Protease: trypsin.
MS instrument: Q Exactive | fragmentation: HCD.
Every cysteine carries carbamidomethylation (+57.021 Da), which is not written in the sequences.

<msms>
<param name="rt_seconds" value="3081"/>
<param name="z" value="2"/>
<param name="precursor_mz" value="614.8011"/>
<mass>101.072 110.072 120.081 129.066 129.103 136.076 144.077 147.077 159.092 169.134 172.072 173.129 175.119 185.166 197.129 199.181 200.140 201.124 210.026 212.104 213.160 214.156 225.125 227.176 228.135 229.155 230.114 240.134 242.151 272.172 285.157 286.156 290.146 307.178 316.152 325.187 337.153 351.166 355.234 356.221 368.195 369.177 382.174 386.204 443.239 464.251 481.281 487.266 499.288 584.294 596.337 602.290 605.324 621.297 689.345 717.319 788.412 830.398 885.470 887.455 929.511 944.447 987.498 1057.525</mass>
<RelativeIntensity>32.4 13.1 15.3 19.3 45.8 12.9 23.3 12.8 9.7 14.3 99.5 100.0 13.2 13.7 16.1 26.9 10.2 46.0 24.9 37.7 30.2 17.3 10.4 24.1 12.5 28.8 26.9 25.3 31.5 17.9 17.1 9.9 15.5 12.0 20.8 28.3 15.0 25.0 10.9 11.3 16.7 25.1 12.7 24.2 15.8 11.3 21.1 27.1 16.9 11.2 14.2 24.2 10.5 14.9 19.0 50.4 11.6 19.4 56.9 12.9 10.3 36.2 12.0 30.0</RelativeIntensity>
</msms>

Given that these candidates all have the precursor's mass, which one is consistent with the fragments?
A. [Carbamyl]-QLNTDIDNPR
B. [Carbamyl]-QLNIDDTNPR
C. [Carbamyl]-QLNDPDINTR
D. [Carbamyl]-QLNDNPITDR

Select B ([Carbamyl]-QLNIDDTNPR).

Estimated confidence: probable
Annotation: imm. Q = 101.072 | a1 = 144.077 | b1 = 172.072 | y1 = 175.119 | y2 = 272.172 | b2 = 285.157 | b3-NH3 = 382.174 | y4 = 487.266 | y5 = 602.290 | y6 = 717.319 | y7 = 830.398 | y8 = 944.447 | y9 = 1057.525